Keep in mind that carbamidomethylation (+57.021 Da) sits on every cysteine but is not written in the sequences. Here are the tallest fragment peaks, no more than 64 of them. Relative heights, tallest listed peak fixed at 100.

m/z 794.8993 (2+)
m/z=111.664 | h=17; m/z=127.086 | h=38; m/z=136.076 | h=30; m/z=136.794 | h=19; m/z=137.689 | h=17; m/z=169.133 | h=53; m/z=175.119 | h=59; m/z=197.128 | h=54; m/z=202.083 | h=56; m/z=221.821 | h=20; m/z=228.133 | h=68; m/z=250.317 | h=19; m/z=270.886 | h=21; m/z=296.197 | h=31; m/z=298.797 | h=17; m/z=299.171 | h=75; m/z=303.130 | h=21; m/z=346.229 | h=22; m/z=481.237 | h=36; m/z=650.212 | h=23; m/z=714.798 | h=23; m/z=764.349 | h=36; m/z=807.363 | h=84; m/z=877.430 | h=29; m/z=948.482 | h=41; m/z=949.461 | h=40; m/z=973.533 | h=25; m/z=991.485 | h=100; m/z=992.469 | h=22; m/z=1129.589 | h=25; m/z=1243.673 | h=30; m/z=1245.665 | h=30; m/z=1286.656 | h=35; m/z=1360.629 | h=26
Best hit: SNTPVVAISDDGSK[Carbamyl]R
How sure: 0.35
Fragment matches: 175.12 -> y1 | 202.08 -> b2 | 296.20 -> int PVV | 303.13 -> b3 | 481.24 -> b5-H2O | 807.36 -> y7 | 991.49 -> y9 | 1286.66 -> y12

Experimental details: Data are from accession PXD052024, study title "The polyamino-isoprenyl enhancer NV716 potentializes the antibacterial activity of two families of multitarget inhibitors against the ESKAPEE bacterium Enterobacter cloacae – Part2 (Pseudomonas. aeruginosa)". This one is from Pseudomonas aeruginosa BWHPSA046. The sample: strain: PAO1; material: total cell lysate; extract: streptavidin enrichment of desthiobiotin-clicked proteins. Digestion was done with trypsin. These spectra were measured on Q Exactive Plus. Multiply charged fragments may be listed at their singly charged m/z, since the data were charge-deconvoluted.